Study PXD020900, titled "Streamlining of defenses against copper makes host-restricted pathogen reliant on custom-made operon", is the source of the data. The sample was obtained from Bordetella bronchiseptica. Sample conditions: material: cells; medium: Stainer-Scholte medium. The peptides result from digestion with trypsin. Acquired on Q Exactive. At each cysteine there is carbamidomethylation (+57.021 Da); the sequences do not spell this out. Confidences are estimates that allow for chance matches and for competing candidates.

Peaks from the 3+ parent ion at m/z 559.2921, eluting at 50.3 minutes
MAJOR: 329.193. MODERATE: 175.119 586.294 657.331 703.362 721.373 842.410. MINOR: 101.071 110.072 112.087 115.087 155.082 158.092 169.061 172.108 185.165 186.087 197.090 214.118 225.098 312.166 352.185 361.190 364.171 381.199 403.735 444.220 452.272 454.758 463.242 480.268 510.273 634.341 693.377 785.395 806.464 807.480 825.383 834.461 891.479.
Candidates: not identified